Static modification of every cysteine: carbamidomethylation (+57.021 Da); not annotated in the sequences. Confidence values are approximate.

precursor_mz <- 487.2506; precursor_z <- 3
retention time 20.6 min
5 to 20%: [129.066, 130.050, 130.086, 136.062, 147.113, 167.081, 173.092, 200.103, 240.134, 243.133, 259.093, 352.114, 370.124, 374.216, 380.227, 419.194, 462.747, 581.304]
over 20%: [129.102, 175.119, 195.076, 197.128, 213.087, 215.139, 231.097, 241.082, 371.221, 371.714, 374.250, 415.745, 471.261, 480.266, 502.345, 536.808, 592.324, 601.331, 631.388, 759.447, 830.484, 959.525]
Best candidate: EEEIEAQEKAKR
Chance of being right: 0.99
Chemical formula: C60H102N18O24
Precursor error: -1.0 ppm
Source protein: DnaJ homolog subfamily C member 8 (DNAJC8, O75937)
Taxon: Homo sapiens
Measured neutral mass: 1458.730 Da
Residues whose order the peaks leave open: A10-K11
Annotated peaks: {"175.119": "y1", "374.250": "y3", "502.345": "y4", "631.388": "y5", "759.447": "y6", "380.227": "y6^2", "830.484": "y7", "415.745": "y7^2", "959.525": "y8", "480.266": "y8^2", "536.808": "y9^2", "601.331": "y10^2", "259.093": "b2", "371.221": "y6-H2O^2", "371.714": "y6-NH3^2", "471.261": "y8-H2O^2", "592.324": "y10-H2O^2", "241.082": "b2-H2O", "370.124": "b3-H2O", "231.097": "a2", "200.103": "internal AQ", "215.139": "internal EI-CO", "243.133": "internal EI"}

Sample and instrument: Sample organism: Homo sapiens. Sample details: clinical group: histologically normal; time: fetal; material: gut; extract: basic reversed-phase peptide fractionation; method: basic reversed-phase fractionation, LTQ Orbitrap Elite; fraction: 01. The digestion used trypsin. Fragmented by HCD.